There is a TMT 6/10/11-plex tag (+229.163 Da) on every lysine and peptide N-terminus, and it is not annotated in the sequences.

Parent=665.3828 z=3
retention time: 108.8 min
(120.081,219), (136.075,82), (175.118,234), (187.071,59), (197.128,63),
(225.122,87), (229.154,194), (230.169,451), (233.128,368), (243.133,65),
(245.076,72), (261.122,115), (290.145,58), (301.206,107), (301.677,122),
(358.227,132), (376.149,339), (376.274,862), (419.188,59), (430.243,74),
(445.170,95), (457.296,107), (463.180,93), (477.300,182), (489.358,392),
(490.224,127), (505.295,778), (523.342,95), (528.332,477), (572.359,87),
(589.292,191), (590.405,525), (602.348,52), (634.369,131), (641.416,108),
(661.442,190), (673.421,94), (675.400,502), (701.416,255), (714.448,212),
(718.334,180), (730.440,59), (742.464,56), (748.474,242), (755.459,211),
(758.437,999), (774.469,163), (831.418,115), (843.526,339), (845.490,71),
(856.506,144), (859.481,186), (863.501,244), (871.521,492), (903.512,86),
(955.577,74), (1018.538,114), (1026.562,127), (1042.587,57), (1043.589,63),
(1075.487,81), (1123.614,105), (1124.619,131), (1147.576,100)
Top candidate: AGFPVGLPYDSATLK, very high, 99%
PTMs: only the fixed ones
Molecular formula: C88[13C]8H150N18[15N]2O25
Precursor mass error: -1.2 ppm
Explained intensity: 63%
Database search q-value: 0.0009
Measured neutral mass: 1993.127 Da
Annotation:
- b6, 758.437
- y1, 376.274
- b3, 505.295
- y3, 590.405
- b7, 871.521
- tag ion, 230.169
- y2, 489.358
- internal PY-CO, 233.128
- internal PYD, 376.149
- a7, 843.526
- b5, 701.416
- y6, 863.501
- y5, 748.474
- F immonium, 120.081
- y4, 661.442
- a3, 477.300
- b2, 358.227
- y8 isotope, 1124.619
- y7, 1026.562
- internal PY, 261.122
- b1, 301.206
- y8, 1123.614
- a5, 673.421
- internal PYDS, 463.180
- Y immonium, 136.075
- y6-H2O, 845.490
- internal PV, 197.128
- a6, 730.440
- b4, 602.348

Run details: The sample material stems from Drosophila melanogaster. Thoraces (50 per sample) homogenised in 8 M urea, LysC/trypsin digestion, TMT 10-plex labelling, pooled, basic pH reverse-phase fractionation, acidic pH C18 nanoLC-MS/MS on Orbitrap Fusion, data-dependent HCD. Conditions of this sample: run type: fraction series; strain: w1118; material: thorax (skeletal muscle), male; mixed conditions: age 1 week and 8 weeks; fraction: 4. The sample was digested using trypsin. MS/MS on Orbitrap Fusion, fragmentation by HCD.